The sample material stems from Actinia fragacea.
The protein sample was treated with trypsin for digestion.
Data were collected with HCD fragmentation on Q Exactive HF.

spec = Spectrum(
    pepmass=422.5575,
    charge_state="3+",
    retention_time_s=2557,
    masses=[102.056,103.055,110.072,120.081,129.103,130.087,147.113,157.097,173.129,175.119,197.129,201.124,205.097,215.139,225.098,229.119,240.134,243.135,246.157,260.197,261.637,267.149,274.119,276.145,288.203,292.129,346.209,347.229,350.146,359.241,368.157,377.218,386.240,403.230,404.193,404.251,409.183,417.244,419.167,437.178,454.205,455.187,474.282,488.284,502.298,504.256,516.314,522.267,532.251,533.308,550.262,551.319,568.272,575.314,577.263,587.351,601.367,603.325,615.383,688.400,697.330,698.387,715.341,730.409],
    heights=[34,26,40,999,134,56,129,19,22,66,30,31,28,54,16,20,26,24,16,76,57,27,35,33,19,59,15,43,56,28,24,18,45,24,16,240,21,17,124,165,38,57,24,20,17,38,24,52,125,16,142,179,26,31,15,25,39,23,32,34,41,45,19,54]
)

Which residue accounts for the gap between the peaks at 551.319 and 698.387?
Difference 147.068, in line with phenylalanine (F) (residue mass 147.068).

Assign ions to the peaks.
[(120.081, "Imm-F"), (404.251, "y4"), (551.319, "y5"), (437.178, "b4-H2O"), (550.262, "b5-H2O"), (129.103, "y1-H2O"), (147.113, "y1"), (260.197, "y2"), (292.129, "internal-FGS"), (455.187, "b4"), (350.146, "b3-H2O"), (130.087, "y1-NH3"), (698.387, "y6"), (386.240, "y4-H2O"), (347.229, "y3"), (697.330, "b6-H2O"), (110.072, "Imm-H"), (274.119, "internal-FGS-H2O"), (102.056, "a1"), (201.124, "internal-SI"), (205.097, "internal-FG"), (568.272, "b5"), (368.157, "b3"), (173.129, "internal-SI-CO"), (715.341, "b6"), (225.098, "internal-HS"), (533.308, "y5-H2O")]

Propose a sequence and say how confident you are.
ETHSIFFGSLK
Certainty: 0.99

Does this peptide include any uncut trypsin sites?
No missed sites.

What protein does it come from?
Dolichyl-diphosphooligosaccharide--protein glycosyltransferase 48 kDa subunit (LOC116293889, A0A6P8HLG9, Actinia tenebrosa), residues 41 to 51.

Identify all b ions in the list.
b3, b4, b5 and b6.

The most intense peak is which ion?
Peak m/z 120.081 -> Imm-F: the immonium ion of phenylalanine.